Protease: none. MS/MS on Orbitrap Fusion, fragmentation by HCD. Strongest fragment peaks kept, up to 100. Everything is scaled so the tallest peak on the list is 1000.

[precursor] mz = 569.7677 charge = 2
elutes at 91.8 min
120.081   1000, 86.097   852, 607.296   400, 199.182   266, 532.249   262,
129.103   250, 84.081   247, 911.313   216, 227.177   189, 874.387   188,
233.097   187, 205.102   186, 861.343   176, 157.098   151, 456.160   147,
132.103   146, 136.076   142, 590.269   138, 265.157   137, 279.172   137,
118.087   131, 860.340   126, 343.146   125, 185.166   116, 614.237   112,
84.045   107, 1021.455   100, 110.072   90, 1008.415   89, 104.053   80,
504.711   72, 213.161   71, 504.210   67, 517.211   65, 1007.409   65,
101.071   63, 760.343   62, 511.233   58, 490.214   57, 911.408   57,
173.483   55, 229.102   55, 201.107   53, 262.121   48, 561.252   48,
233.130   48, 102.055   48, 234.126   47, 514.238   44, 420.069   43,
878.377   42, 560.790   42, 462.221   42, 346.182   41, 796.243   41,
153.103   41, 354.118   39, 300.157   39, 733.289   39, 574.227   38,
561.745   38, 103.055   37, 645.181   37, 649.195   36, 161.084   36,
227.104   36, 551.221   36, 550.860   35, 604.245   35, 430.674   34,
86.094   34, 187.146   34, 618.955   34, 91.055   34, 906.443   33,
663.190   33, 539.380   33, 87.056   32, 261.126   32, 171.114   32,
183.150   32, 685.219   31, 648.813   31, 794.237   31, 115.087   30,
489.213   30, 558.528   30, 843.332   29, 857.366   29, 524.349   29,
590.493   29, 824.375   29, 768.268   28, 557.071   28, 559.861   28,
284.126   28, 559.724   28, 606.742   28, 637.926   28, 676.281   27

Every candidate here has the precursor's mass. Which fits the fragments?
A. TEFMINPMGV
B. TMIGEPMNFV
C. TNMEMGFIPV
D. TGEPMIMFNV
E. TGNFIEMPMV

It's B: TMIGEPMNFV.

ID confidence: 99%
Labelled peaks:
| m/z | ion |
|---|---|
| 84.045 | immonium E-H2O |
| 86.097 | immonium L/I |
| 87.056 | immonium N |
| 102.055 | immonium E |
| 104.053 | immonium M |
| 118.087 | y1 |
| 120.081 | immonium F |
| 171.114 | IG internal |
| 201.107 | PM-CO internal |
| 205.102 | a2 |
| 227.104 | EP internal |
| 229.102 | PM internal |
| 233.097 | b2 |
| 234.126 | NF-CO internal |
| 262.121 | NF internal |
| 265.157 | y2 |
| 284.126 | GEP internal |
| 300.157 | IGE internal |
| 343.146 | PMN internal |
| 346.182 | b3 |
| 490.214 | PMNF internal |
| 514.238 | b5-H2O |
| 532.249 | b5 |
| 561.252 | parent-NH3 2+ |
| 590.269 | y5-NH3 |
| 607.296 | y5 |
| 760.343 | b7 |
| 857.366 | b8-NH3 |
| 874.387 | b8 |
| 906.443 | y8 |
| 1021.455 | b9 |